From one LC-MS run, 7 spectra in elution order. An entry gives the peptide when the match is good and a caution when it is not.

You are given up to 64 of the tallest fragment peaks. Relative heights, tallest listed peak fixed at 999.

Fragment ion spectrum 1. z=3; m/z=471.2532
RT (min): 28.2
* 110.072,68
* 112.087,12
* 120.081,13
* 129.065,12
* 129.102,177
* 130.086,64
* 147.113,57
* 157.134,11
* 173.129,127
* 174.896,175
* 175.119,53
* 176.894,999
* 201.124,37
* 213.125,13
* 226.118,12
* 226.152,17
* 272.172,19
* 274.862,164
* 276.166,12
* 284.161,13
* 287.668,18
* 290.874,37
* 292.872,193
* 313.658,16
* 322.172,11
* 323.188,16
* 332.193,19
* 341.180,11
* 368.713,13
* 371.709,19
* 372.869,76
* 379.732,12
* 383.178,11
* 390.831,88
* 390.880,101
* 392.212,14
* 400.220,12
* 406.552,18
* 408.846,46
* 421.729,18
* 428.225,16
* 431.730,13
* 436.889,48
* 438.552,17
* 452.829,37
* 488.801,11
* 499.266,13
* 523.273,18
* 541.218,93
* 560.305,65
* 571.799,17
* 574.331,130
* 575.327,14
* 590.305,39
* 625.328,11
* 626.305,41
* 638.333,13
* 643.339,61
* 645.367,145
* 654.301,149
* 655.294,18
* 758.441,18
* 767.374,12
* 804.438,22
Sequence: M[Oxidation]GHAGAIIAGGKGGAK
How sure: strong, 90%
Close rivals: none found
Mods: oxidation on M1
Precursor error: -1.7 ppm
Protein's organism: Homo sapiens
Labelled peaks: 110.072 imm(H); 129.102 y_1-H2O; 130.086 y_1-NH3; 147.113 y_1; 201.124 y_2-NH3; 287.668 y_7++; 323.188 y_8++; 332.193 y_4; 379.732 y_9++; 541.218 b_6; 574.331 y_7; 590.305 b_7-CH4SO; 626.305 a_7; 645.367 y_8; 654.301 b_7

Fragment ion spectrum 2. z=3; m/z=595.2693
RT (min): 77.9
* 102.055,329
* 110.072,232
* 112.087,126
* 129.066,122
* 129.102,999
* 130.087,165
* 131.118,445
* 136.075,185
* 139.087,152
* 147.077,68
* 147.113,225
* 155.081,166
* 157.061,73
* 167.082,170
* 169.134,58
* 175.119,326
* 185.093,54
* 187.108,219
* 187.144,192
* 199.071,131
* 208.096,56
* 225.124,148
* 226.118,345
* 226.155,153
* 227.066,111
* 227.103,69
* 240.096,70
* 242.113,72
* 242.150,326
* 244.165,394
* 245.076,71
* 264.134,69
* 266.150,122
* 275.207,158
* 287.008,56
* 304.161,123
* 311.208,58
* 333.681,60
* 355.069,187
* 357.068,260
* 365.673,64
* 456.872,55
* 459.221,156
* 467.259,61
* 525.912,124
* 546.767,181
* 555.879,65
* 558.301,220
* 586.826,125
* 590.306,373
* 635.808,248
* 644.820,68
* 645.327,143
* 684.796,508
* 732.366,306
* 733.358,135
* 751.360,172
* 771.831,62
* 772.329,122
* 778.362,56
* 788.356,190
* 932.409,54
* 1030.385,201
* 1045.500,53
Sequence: IQSSPGALSEDKC[Carbamidomethyl]S[Phospho]PK
How sure: moderate, 75%
Close rivals: IQSSPGALS[Phospho]EDKC[Carbamidomethyl]SPK (very weak, 10%)
The fragments leave the site open.
Protein's organism: Homo sapiens
Labelled peaks for the first candidate: 102.055 imm(E); 129.102 y_1-H2O; 130.087 y_1-NH3; 147.113 y_1; 225.124 b_2-NH3; 226.118 int(PGA); 226.155 y_2-H2O; 242.113 int(SPG); 242.150 b_2; 244.165 y_2; 635.808 y_12-H3PO4++; 684.796 y_12++; 771.831 y_14++; 932.409 y_8-H3PO4; 1030.385 y_8; 1045.500 y_9-H3PO4

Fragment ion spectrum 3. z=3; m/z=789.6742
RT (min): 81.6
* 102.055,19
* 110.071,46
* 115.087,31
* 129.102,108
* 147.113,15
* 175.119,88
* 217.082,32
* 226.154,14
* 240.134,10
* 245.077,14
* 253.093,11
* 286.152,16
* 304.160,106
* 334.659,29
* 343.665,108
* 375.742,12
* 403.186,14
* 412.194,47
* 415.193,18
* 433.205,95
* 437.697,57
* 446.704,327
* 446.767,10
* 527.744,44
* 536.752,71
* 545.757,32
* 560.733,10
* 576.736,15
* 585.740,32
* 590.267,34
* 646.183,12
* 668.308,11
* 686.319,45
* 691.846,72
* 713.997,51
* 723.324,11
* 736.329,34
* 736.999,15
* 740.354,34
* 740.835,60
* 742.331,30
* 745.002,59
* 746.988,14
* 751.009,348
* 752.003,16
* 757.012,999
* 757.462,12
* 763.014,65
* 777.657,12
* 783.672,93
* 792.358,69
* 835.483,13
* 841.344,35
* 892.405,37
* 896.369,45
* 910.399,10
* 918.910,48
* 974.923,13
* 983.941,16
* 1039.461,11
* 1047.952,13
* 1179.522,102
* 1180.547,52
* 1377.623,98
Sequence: ERERDHS[Phospho]PTPSVFNSDEER
How sure: very strong, 98%
Close rivals: none found
Mods: phosphorylation on S7
Precursor error: +3.5 ppm
Protein's organism: Homo sapiens
Labelled peaks: 102.055 a_1; 110.071 imm(H); 175.119 y_1; 217.082 int(DE-CO); 245.077 int(DE); 253.093 int(DH); 286.152 b_2; 304.160 y_2; 334.659 b_5-H2O++; 343.665 b_5++; 403.186 b_6-H2O++; 412.194 b_6++; 415.193 b_3; 433.205 y_3; 446.704 b_7-H3PO4++; 545.757 b_9-H3PO4++; 585.740 b_9-H2O++; 590.267 y_10++; 668.308 b_5-H2O; 686.319 b_5; 736.329 b_12++; 757.012 prec-H3PO4+++; 783.672 prec-H2O+++; 792.358 y_14-H3PO4++; 841.344 y_14++; 892.405 b_7-H3PO4; 896.369 y_7; 910.399 b_15++; 918.910 b_16-H3PO4++; 1047.952 b_18-H3PO4++; 1179.522 y_10; 1377.623 y_12

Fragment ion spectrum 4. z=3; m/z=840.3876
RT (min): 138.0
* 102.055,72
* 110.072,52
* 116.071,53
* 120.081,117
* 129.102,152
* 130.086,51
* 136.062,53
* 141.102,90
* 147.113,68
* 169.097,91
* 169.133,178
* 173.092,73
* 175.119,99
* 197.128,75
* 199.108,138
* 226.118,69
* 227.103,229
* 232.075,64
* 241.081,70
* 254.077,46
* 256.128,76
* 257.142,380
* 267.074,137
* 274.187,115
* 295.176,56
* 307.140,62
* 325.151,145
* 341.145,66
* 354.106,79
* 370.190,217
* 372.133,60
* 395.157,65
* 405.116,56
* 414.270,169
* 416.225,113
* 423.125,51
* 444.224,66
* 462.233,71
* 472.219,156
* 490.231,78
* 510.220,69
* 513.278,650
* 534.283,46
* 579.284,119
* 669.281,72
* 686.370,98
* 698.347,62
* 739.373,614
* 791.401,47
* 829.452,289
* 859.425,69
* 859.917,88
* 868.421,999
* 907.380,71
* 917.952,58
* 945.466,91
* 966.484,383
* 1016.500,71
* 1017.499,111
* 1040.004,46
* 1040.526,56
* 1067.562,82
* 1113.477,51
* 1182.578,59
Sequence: S[Phospho]VSSFPVPQDNVDTHPGSGKEVR
How sure: strong, 95%
Close rivals: none found
Mods: phosphorylation on S1
Precursor error: -3.2 ppm
Protein's organism: Homo sapiens
Labelled peaks: 102.055 imm(E); 110.072 imm(H); 120.081 imm(F); 169.097 b_2-H3PO4; 175.119 y_1; 256.128 b_3-H3PO4; 267.074 b_2; 274.187 y_2; 341.145 int(PQD); 354.106 b_3; 423.125 b_4-H2O; 490.231 b_5-H3PO4; 534.283 y_10++; 669.281 int(PQDNVD); 698.347 y_13++; 829.452 y_8; 859.425 y_16-H2O++; 859.917 y_16-NH3++; 868.421 y_16++; 917.952 y_17++; 966.484 y_18++; 1040.004 y_19++; 1067.562 y_10; 1182.578 y_11

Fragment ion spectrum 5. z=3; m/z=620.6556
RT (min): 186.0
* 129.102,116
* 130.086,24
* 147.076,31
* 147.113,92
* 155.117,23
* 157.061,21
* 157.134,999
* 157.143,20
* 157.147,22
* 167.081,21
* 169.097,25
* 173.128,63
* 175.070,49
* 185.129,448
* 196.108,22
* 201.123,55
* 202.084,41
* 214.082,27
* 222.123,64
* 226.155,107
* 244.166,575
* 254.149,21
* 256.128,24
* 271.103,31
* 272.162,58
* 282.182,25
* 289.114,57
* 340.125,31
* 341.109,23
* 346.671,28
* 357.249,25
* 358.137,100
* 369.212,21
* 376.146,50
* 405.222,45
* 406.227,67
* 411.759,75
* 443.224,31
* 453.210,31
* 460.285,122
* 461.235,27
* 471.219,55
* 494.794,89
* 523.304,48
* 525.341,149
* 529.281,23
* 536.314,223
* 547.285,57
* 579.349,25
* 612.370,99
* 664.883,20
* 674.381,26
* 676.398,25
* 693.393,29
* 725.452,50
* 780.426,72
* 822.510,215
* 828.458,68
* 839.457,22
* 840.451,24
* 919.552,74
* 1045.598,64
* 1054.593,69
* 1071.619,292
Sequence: ALSSGGSITS[Phospho]PPLSPALPK
How sure: strong, 90%
Close rivals: ALSSGGSIT[Phospho]SPPLSPALPK (very weak, 5%)
The fragments leave the site open.
Mods: phosphorylation on S10
Precursor error: +0.4 ppm
Protein's organism: Homo sapiens
Labelled peaks for the first candidate: 129.102 y_1-H2O; 130.086 y_1-NH3; 147.076 int(SS-CO); 147.113 y_1; 157.061 int(SS-H2O); 157.134 a_2; 169.097 int(PA); 173.128 int(LS-CO); 175.070 int(SS); 185.129 b_2; 201.123 int(LS); 202.084 int(SGG); 226.155 y_2-H2O; 244.166 y_2; 254.149 b_3-H2O; 256.128 int(SPA); 272.162 b_3; 282.182 int(PAL); 289.114 int(SSGG); 357.249 y_3; 369.212 int(LSPA); 411.759 y_8++; 460.285 y_9++; 494.794 y_10-H3PO4++; 525.341 y_5; 579.349 int(PLSPAL); 612.370 y_6; 725.452 y_7; 822.510 y_8; 919.552 y_9

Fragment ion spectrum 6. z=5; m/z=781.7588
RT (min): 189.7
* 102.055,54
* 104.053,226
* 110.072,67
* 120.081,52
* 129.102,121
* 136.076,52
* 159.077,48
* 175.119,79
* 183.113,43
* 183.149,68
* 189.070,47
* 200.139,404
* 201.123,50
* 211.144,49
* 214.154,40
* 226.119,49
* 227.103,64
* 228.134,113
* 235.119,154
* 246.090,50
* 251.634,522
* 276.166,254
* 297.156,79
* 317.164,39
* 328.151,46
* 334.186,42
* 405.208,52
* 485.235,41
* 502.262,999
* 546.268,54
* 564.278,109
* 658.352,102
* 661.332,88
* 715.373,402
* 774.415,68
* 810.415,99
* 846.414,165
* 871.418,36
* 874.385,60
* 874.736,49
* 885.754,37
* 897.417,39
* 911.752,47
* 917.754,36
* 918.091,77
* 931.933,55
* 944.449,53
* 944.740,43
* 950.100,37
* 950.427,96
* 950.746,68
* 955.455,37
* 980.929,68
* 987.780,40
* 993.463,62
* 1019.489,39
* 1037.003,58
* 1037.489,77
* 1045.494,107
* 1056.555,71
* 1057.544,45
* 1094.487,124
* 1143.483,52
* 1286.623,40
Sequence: NIS[Phospho]AGSLGS[Phospho]LLGHHHGQGAESDPHVTEPLMGGVPETR
How sure: very weak, 25%
Close rivals: NIS[Phospho]AGS[Phospho]LGSLLGHHHGQGAESDPHVTEPLMGGVPETR (very weak, 20%); NIS[Phospho]AGSLGSLLGHHHGQGAES[Phospho]DPHVTEPLMGGVPETR (very weak, 15%); NISAGS[Phospho]LGS[Phospho]LLGHHHGQGAESDPHVTEPLMGGVPETR (very weak, 15%)
The fragments leave the site open.
Labelled peaks for the first candidate: 102.055 imm(E); 104.053 imm(M); 110.072 imm(H); 175.119 y_1; 183.113 int(SL-H2O); 183.149 int(PL-CO); 189.070 int(MG); 200.139 a_2; 201.123 int(SL); 211.144 int(PL); 227.103 int(EP); 228.134 b_2; 235.119 int(PH); 246.090 int(MGG); 251.634 y_4++; 276.166 y_2; 297.156 b_3-H3PO4; 328.151 int(TEP); 334.186 int(PHV); 405.208 y_3; 485.235 y_4-NH3; 502.262 y_4; 564.278 int(PHVTE); 658.352 y_6; 661.332 int(PHVTEP); 715.373 y_7; 810.415 y_15++; 846.414 y_8; 1056.555 y_10; 1094.487 b_22-H3PO4++

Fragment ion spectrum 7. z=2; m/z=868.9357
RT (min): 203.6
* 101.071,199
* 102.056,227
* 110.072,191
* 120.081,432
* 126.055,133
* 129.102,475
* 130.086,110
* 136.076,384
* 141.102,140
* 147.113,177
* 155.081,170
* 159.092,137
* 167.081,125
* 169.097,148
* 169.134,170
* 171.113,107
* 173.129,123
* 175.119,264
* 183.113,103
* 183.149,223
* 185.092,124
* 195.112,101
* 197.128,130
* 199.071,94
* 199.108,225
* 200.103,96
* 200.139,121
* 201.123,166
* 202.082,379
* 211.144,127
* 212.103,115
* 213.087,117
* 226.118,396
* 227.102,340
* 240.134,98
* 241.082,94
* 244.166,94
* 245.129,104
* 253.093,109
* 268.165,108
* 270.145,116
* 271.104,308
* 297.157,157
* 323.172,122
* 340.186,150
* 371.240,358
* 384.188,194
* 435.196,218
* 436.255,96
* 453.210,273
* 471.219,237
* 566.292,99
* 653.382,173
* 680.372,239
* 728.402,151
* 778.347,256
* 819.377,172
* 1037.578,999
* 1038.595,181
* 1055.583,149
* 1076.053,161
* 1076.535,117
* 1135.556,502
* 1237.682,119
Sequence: NSSISIPFIPET[Phospho]PVR
How sure: strong, 90%
Close rivals: none found
Mods: phosphorylation on T12
Precursor error: +1.3 ppm
Protein's organism: Homo sapiens
Labelled peaks: 102.056 imm(E); 120.081 imm(F); 175.119 y_1; 202.082 b_2; 271.104 b_3-H2O; 340.186 int(IPE); 371.240 y_3; 384.188 b_4-H2O; 471.219 b_5-H2O; 680.372 y_6-H3PO4; 778.347 y_6; 1037.578 y_9-H3PO4; 1135.556 y_9

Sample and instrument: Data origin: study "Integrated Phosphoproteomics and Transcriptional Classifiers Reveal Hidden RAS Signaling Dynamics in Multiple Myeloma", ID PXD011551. Derived from Homo sapiens. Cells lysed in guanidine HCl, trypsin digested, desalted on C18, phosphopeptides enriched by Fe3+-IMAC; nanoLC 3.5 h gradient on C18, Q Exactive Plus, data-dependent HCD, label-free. The sample: health: multiple myeloma; strain: MM.1S; extract: phosphopeptide enrichment (Fe3+-IMAC). Digested with trypsin. Note that the data were acquired on Q Exactive Plus with HCD fragmentation.